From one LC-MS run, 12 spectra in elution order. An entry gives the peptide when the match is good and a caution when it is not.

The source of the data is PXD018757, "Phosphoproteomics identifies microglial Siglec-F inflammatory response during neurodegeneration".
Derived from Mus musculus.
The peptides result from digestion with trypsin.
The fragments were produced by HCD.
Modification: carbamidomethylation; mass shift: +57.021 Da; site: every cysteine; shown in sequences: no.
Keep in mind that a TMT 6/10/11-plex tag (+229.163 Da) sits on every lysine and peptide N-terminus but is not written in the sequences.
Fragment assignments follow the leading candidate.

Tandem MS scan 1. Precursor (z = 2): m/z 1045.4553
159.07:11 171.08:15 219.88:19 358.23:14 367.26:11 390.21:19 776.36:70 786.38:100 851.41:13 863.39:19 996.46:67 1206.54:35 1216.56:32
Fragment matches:
390.21,y3+
786.38,y7+
358.23,b1+
776.36,b5+
863.39,b6+
1216.56,y11-H3PO4+
1206.54,b9-H3PO4+
996.46,parent-H3PO4++
Assignment: QSSEDSPYT(+79.97)PPSDSQR
Confidence in the match: 90%
Theoretical neutral mass: 2088.8840 Da; Explained intensity: 84%; Order not shown by the fragments: S2-D5, P7-T9, P10-D13, S14-R16

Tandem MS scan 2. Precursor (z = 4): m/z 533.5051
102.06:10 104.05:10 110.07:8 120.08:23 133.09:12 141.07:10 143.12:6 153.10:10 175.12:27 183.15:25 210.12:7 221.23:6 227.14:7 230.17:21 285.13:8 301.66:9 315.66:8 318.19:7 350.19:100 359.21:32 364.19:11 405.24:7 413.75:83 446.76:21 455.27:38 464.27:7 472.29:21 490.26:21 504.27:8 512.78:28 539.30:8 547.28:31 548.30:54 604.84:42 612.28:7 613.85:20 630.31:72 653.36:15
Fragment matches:
175.12,y1+
472.29,y4+
413.75,y7++
359.21,b1+
490.26,b2+
547.28,b3+
405.24,y7-NH3++
512.78,y9-H3PO4++
548.30,y10-H3PO4++
604.84,y11-H3PO4++
653.36,y12-H3PO4++
630.31,b4-H3PO4+
102.06,imm E
104.05,imm M
230.17,tag ion
Assignment: EMGT(+79.97)PLADT(+79.97)PTRPVTR
Confidence in the match: 98%
Theoretical neutral mass: 2129.9785 Da; Explained intensity: 56%; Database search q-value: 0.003; Order not shown by the fragments: T4-T9, P10-R12, P13-T15

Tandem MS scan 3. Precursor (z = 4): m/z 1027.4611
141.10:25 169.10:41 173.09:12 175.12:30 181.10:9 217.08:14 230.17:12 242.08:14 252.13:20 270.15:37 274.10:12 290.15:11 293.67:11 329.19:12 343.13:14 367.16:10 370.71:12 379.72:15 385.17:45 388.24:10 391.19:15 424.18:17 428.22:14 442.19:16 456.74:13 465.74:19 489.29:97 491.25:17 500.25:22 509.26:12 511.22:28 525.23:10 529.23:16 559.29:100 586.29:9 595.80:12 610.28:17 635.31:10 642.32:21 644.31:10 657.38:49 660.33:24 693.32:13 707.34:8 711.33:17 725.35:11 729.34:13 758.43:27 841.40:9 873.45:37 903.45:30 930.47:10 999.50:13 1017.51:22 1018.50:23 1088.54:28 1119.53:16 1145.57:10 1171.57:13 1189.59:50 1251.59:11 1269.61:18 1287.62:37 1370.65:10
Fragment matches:
175.12,y1+
290.15,y2+
391.19,y3+
559.29,y5+
660.33,y6+
903.45,y9+
1119.53,y11+
1287.62,y13+
644.31,y13++
388.24,b2+
489.29,b3+
657.38,b5+
758.43,b6+
873.45,b7+
930.47,b8+
1017.51,b9+
1088.54,b10+
1189.59,b11+
642.32,y6-H2O+
1269.61,y13-H2O+
635.31,y13-H2O++
1370.65,y14-H3PO4+
999.50,b9-H2O+
1171.57,b11-H2O+
141.10,internal-PA-CO
169.10,internal-PA
173.09,internal-AT
217.08,internal-TD
252.13,internal-ATP-H2O
270.15,internal-ATP
274.10,internal-TDG
385.17,internal-PATD
442.19,internal-PATDG
529.23,internal-PATDGS
230.17,tag ion
Assignment: SATPATDGSATPATDGSVT(+79.97)PATDGSIT(+79.97)PATDGSVTPATDR
Confidence in the match: 30%
Other candidates: SATPATDGSATPATDGS(+79.97)VTPATDGSIT(+79.97)PATDGSVTPATDR (10%); SATPATDGSATPAT(+79.97)DGSVTPATDGSIT(+79.97)PATDGSVTPATDR (10%); SATPATDGSATPATDGSVTPATDGS(+79.97)IT(+79.97)PATDGSVTPATDR (5%)

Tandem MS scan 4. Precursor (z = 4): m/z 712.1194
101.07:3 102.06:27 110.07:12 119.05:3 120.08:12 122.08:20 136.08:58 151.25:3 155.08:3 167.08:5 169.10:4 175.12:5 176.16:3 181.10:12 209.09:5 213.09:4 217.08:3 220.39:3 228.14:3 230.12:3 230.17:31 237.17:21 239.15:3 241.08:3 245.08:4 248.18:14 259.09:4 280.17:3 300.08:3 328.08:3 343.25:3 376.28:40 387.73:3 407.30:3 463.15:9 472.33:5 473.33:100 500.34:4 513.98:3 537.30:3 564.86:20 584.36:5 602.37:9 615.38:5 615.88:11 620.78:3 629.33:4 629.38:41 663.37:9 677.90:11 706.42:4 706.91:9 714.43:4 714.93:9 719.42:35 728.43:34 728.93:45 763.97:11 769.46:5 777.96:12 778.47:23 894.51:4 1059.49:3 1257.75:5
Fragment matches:
376.28,y1+
473.33,y2+
237.17,y2++
602.37,y3+
343.25,b1+
407.30,b3++
500.34,b5++
564.86,b6++
1257.75,b7+
629.38,b7++
677.90,b8++
728.43,b9++
777.96,b10++
584.36,y3-H2O+
719.42,b9-H2O++
217.08,internal-DE-CO
241.08,internal-EE-H2O
245.08,internal-DE
259.09,internal-EE
102.06,imm E
136.08,imm Y
230.17,tag ion
728.93,b9++ iso1
Assignment: LLKEGEEPTVY(+79.97)SDDEEPK
Confidence in the match: 50%
Other candidates: LLKEGEEPTVYS(+79.97)DDEEPK (45%)

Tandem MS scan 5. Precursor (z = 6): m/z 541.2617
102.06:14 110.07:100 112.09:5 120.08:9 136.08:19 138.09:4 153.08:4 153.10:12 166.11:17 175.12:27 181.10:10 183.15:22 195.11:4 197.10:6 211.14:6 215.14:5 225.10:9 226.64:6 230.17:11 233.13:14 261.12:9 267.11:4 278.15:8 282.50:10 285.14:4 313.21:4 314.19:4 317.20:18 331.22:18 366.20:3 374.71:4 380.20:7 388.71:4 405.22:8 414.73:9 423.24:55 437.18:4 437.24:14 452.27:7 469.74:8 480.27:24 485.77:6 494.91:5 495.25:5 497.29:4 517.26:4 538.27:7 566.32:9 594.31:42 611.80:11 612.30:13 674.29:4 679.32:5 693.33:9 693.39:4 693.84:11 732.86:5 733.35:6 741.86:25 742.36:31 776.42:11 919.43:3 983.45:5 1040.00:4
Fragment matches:
175.12,y1+
331.22,y2+
166.11,y2++
405.22,y6++
469.74,y7++
538.27,y8++
611.80,y9++
693.33,y10++
741.86,y11++
494.91,y11+++
317.20,b1+
480.27,b2+
594.31,b3+
313.21,y2-H2O+
314.19,y2-NH3+
679.32,y5-NH3+
732.86,y11-H2O++
733.35,y11-NH3++
776.42,b5-H3PO4+
452.27,a2+
566.32,a3+
183.15,internal-PI-CO
195.11,internal-PP
197.10,internal-SH-CO
211.14,internal-PI
225.10,internal-SH
233.13,internal-PY-CO
261.12,internal-PY
267.11,internal-HE
285.14,internal-FH
437.24,internal-PPIE
674.29,internal-PYFHE
102.06,imm E
110.07,imm H
112.09,imm R-NH3
120.08,imm F
136.08,imm Y
230.17,tag ion
495.25,y11+++ iso1
612.30,y9++ iso1
742.36,y11++ iso1
Assignment: SYNVT(+79.97)PPPIEESHPYFHEIYSDRR
Confidence in the match: 98%
Theoretical neutral mass: 3241.5073 Da; Explained intensity: 75%; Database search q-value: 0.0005; Order not shown by the fragments: V4-H13, I19-D22

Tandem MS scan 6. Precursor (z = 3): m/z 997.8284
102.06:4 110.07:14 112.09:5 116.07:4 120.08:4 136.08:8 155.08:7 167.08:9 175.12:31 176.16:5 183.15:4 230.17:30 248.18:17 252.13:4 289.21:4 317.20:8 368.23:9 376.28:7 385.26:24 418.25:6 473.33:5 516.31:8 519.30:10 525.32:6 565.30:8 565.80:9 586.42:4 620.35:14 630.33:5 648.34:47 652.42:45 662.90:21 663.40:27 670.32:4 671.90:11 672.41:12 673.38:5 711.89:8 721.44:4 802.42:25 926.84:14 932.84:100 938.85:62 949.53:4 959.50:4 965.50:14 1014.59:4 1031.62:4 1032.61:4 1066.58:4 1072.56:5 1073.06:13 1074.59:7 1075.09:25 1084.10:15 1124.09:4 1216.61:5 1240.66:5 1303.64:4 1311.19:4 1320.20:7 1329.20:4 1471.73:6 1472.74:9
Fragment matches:
175.12,y1+
385.26,y3+
652.42,y6+
565.30,y10++
711.89,y13++
317.20,b1+
418.25,b2+
519.30,b3+
648.34,b4+
802.42,b6+
1216.61,b10+
1303.64,b11+
368.23,y3-NH3+
721.44,y7-H3PO4+
1031.62,y10-H3PO4+
516.31,y10-H3PO4++
662.90,y13-H3PO4++
630.33,b4-H2O+
1471.73,b13-H3PO4+
289.21,a1+
620.35,a4+
252.13,internal-PGP
102.06,imm E
112.09,imm R-NH3
136.08,imm Y
230.17,tag ion
565.80,y10++ iso1
663.40,y13-H3PO4++ iso1
1032.61,y10-H3PO4+ iso1
1472.74,b13-H3PO4+ iso1
Assignment: STTEPGPPGYSVS(+79.97)PPVPGRS(+79.97)PGLPIR
Confidence in the match: 98%
Theoretical neutral mass: 2990.4507 Da; Explained intensity: 49%; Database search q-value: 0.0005; Order not shown by the fragments: P5-G6, P7-Y10, V12-S13, P14-V16, P17-S20, P21-L23, P24-I25

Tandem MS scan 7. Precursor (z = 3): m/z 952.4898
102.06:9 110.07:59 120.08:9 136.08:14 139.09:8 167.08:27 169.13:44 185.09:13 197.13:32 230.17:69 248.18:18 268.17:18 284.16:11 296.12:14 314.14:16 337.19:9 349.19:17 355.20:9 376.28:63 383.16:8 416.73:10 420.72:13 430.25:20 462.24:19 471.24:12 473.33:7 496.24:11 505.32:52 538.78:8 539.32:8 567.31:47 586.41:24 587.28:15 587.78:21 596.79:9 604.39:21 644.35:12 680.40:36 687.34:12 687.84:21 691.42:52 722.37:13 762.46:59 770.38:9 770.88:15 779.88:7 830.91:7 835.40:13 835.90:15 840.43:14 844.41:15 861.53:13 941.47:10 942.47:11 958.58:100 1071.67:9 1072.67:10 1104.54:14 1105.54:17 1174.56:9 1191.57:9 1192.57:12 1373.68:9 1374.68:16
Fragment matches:
376.28,y1+
505.32,y2+
604.39,y3+
691.42,y4+
762.46,y5+
861.53,y6+
958.58,y7+
1071.67,y8+
430.25,b2+
567.31,b3+
284.16,b3++
680.40,b4+
840.43,b5+
420.72,b5++
941.47,b6+
471.24,b6++
1104.54,b7+
1191.57,b8+
462.24,b6-H2O++
587.28,b8-H2O++
1373.68,b10-H3PO4+
687.34,b10-H3PO4++
539.32,a3+
167.08,internal-PS-H2O
169.13,internal-PV-CO
185.09,internal-PS
197.13,internal-PV
268.17,internal-PVA
296.12,internal-PSE-H2O
314.14,internal-PSE
355.20,internal-PVAS
102.06,imm E
110.07,imm H
136.08,imm Y
230.17,tag ion
587.78,b8-H2O++ iso1
942.47,b6+ iso1
1072.67,y8+ iso1
1105.54,b7+ iso1
1192.57,b8+ iso1
Assignment: AEHICTYSLS(+79.97)PSELPVASVEK
Confidence in the match: 75%
Other candidates: AEHICTYS(+79.97)LSPSELPVASVEK (25%)

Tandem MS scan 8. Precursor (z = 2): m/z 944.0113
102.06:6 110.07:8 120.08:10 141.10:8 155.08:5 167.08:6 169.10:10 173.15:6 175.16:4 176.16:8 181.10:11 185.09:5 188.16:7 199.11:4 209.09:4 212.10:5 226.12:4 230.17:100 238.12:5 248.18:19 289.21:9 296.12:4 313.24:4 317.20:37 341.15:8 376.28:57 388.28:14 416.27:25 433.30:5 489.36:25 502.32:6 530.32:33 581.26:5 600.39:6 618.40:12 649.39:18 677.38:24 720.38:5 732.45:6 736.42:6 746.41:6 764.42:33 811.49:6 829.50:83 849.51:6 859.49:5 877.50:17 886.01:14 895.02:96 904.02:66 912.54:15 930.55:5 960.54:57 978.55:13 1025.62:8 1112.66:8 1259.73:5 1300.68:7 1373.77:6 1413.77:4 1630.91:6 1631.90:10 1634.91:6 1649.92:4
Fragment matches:
376.28,y1+
489.36,y2+
618.40,y3+
732.45,y4+
829.50,y5+
317.20,b1+
416.27,b2+
530.32,b3+
677.38,b4+
764.42,b5+
877.50,b6+
600.39,y3-H2O+
811.49,y5-H2O+
912.54,y6-H3PO4+
1025.62,y7-H3PO4+
1112.66,y8-H3PO4+
1259.73,y9-H3PO4+
1373.77,y10-H3PO4+
746.41,b5-H2O+
859.49,b6-H2O+
960.54,b7-H3PO4+
1300.68,b10-H3PO4+
1413.77,b11-H3PO4+
289.21,a1+
388.28,a2+
502.32,a3+
649.39,a4+
736.42,a5+
849.51,a6+
895.02,parent-H3PO4++
212.10,internal-PN
341.15,internal-PNE
102.06,imm E
120.08,imm F
230.17,tag ion
Assignment: SVNFSLT(+79.97)PNEIK
Confidence in the match: 99%
Theoretical neutral mass: 1885.9956 Da; Explained intensity: 74%; Order not shown by the fragments: none

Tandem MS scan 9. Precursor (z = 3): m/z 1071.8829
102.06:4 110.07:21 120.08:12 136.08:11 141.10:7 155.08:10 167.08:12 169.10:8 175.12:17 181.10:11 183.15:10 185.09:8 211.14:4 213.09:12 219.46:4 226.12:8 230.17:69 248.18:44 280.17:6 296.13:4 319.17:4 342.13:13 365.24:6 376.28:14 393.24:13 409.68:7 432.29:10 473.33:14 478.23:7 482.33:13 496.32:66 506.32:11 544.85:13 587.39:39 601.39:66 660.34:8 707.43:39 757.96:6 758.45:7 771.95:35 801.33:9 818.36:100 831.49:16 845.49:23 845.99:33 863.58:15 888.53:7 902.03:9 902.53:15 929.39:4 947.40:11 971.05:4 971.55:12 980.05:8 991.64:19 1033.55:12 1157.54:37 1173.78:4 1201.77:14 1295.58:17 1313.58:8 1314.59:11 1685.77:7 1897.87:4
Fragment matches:
175.12,y1+
319.17,y3+
818.36,y8+
409.68,y8++
947.40,y9+
1157.54,y11+
393.24,b1+
506.32,b2+
863.58,b3+
432.29,b3++
991.64,b4+
496.32,b4++
544.85,b5++
1201.77,b6+
601.39,b6++
707.43,b8++
771.95,b9++
845.49,b10++
902.03,b11++
801.33,y8-NH3+
929.39,y9-H2O+
1313.58,y13-H3PO4+
980.05,b13-H3PO4++
365.24,a1+
1173.78,a6+
155.08,internal-PG
183.15,internal-PL-CO
185.09,internal-PD-CO
211.14,internal-PL
213.09,internal-PD
226.12,internal-QP
342.13,internal-PDE
102.06,imm E
120.08,imm F
136.08,imm Y
230.17,tag ion
845.99,b10++ iso1
902.53,b11++ iso1
1314.59,y13-H3PO4+ iso1
Assignment: YIKQPLPDEFLSS(+79.97)PLEPGACNGSR
Confidence in the match: 90%
Other candidates: YIKQPLPDEFLS(+79.97)SPLEPGACNGSR (10%)
Theoretical neutral mass: 3212.5983 Da; Explained intensity: 72%; Order not shown by the fragments: P7-D8, S12-S13, P14-L15, P17-N21, G22-S23

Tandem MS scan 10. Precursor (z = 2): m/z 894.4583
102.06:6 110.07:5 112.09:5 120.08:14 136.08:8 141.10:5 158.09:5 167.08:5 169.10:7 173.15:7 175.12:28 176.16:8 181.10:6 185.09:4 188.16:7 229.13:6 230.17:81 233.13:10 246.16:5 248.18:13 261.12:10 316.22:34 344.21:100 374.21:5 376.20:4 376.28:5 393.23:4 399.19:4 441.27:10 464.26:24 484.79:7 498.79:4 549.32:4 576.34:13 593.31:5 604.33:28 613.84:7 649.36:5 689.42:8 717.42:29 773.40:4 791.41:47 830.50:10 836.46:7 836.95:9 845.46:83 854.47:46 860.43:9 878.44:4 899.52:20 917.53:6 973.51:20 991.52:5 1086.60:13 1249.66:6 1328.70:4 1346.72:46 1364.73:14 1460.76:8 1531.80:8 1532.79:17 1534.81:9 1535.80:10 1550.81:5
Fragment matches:
175.12,y1+
246.16,y2+
393.23,y3+
464.26,y4+
593.31,y5+
791.41,y7+
344.21,b1+
441.27,b2+
604.33,b3+
717.42,b4+
830.50,b5+
158.09,y1-NH3+
229.13,y2-NH3+
376.20,y3-NH3+
773.40,y7-H2O+
860.43,y8-H3PO4+
973.51,y9-H3PO4+
1086.60,y10-H3PO4+
1249.66,y11-H3PO4+
1346.72,y12-H3PO4+
899.52,b6-H3PO4+
316.22,a1+
576.34,a3+
689.42,a4+
845.46,parent-H3PO4++
233.13,internal-PY-CO
261.12,internal-PY
374.21,internal-PYL
399.19,internal-PTEA
102.06,imm E
112.09,imm R-NH3
120.08,imm F
136.08,imm Y
230.17,tag ion
Assignment: NPYLLS(+79.97)PTEAFAR
Confidence in the match: 98%
Theoretical neutral mass: 1786.8858 Da; Explained intensity: 74%; Order not shown by the fragments: P7-T8

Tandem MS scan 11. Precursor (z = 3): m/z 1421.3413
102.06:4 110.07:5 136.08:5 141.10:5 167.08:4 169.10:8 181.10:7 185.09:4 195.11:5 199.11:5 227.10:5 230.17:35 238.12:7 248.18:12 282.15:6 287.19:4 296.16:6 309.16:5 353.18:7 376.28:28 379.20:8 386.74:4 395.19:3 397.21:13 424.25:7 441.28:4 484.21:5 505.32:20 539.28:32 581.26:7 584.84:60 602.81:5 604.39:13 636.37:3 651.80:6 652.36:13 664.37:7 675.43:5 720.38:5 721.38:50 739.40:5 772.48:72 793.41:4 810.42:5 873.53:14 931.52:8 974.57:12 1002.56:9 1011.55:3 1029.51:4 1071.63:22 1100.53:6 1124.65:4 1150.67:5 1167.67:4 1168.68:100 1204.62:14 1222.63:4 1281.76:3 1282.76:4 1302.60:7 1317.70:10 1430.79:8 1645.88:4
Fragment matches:
376.28,y1+
505.32,y2+
604.39,y3+
675.43,y4+
772.48,y5+
386.74,y5++
873.53,y6+
974.57,y7+
1071.63,y8+
1168.68,y9+
584.84,y9++
1281.76,y10+
287.19,b1+
424.25,b2+
539.28,b3+
652.36,b4+
1100.53,b8+
1302.60,b10+
651.80,b10++
1150.67,y9-H2O+
721.38,b5-H3PO4+
931.52,b7-H3PO4+
1002.56,b8-H3PO4+
1204.62,b10-H3PO4+
602.81,b10-H3PO4++
1317.70,b11-H3PO4+
1430.79,b12-H3PO4+
1645.88,b14-H3PO4+
141.10,internal-PA-CO
169.10,internal-PA
181.10,internal-PT-H2O
195.11,internal-PP
199.11,internal-PT
296.16,internal-PPT
397.21,internal-PPTT
102.06,imm E
110.07,imm H
136.08,imm Y
230.17,tag ion
1282.76,y10+ iso1
Assignment: GHDLS(+79.97)PLASDILTNTS(+79.97)GSMDEGDDYLPPTTPAVEK
Confidence in the match: 25%
Other candidates: GHDLS(+79.97)PLASDILTNTSGS(+79.97)MDEGDDYLPPTTPAVEK (25%); GHDLS(+79.97)PLASDILTNT(+79.97)SGSMDEGDDYLPPTTPAVEK (20%); GHDLS(+79.97)PLASDILTNTSGSMDEGDDY(+79.97)LPPTTPAVEK (20%)

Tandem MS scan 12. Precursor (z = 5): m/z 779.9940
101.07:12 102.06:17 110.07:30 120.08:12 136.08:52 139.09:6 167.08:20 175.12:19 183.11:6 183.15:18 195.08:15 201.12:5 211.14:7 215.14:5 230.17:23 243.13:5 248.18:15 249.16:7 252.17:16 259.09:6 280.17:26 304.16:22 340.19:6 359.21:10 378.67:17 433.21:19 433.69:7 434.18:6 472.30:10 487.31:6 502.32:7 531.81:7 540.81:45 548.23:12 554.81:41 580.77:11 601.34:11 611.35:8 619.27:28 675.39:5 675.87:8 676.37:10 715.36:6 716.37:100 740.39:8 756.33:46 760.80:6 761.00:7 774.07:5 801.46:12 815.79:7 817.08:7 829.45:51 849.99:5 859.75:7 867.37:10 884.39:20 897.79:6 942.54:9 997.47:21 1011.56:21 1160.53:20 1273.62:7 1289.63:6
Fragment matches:
175.12,y1+
304.16,y2+
433.21,y3+
548.23,y4+
619.27,y5+
756.33,y6+
378.67,y6++
884.39,y7+
997.47,y8+
1160.53,y9+
580.77,y9++
1273.62,y10+
859.75,y20+++
359.21,b1+
472.30,b2+
601.34,b3+
716.37,b4+
829.45,b5+
942.54,b6+
867.37,y7-NH3+
433.69,y7-H2O++
434.18,y7-NH3++
1011.56,b7-H3PO4+
801.46,a5+
183.15,internal-PL-CO
211.14,internal-PL
215.14,internal-TI
243.13,internal-LE
259.09,internal-EE
340.19,internal-PLE
487.31,internal-KE
101.07,imm Q
102.06,imm E
110.07,imm H
136.08,imm Y
230.17,tag ion
Assignment: ELEDLLS(+79.97)PLEESVKEQSGTIYLQHADEER
Confidence in the match: 98%
Theoretical neutral mass: 3894.9182 Da; Explained intensity: 68%; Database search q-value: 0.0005; Order not shown by the fragments: S7-L9, E10-T19